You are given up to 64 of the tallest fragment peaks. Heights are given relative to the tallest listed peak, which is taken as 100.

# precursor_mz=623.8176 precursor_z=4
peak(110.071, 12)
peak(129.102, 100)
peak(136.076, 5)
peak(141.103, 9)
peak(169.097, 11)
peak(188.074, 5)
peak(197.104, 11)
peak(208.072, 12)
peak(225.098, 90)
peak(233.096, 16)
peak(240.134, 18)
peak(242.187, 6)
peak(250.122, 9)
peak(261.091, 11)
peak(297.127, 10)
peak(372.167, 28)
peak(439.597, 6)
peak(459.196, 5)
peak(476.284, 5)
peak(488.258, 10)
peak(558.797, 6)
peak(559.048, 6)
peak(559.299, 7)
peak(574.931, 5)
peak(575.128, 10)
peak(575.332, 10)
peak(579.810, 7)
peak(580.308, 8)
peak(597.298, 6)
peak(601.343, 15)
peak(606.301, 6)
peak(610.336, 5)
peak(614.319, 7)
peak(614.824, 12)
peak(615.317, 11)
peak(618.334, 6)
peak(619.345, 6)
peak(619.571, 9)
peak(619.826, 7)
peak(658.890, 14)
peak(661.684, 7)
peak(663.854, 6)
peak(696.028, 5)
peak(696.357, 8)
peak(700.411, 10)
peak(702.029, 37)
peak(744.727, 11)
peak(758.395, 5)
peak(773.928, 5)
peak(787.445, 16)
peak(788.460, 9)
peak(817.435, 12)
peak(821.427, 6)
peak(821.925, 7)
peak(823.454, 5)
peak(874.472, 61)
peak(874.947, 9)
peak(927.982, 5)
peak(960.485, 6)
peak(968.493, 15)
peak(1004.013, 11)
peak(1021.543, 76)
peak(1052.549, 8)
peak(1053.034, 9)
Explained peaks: a2 = 233.096; y2 = 250.122; b2 = 261.091; y11 3+ = 439.597; y20 4+ = 558.797; y20 4+ 13C = 559.048; y20 4+ 13C2 = 559.299; y11 2+ = 658.890; y19 3+ = 702.029; y20 3+ = 744.727; y14 2+ = 817.435; y17 2+ = 968.493; y18 2+ = 1004.013; y19 2+ = 1052.549
What it could be:
  MEKPASTNSDDVRDEKVKVLKC - 0.90
Mods: none
Theoretical neutral mass: 2491.2411 Da
Error: +0.1 ppm
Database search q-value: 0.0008
Source protein: Glucose-6-phosphate 1-dehydrogenase (G6PD, P11413)
Precursor neutral mass: 2491.241 Da
Order taken from the database: M1-E2, S6-N8, S9-D11, V12-L20, K21-C22
Further peaks fit a co-eluting peptide: SHFSSVLAQNR [z=2] - b2 = 225.098; b3 = 372.167; b4 = 459.196; y4 = 488.258; y5 = 601.343; y6 = 700.411; y7 = 787.445; y8 = 874.472; y9 = 1021.543

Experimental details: Organisms in this study: Escherichia coli and Homo sapiens. Sample details: strain: A549; material: cells. Note that the peptides were measured with no protease digestion. Spectra were recorded on Orbitrap Exploris 480 using HCD fragmentation.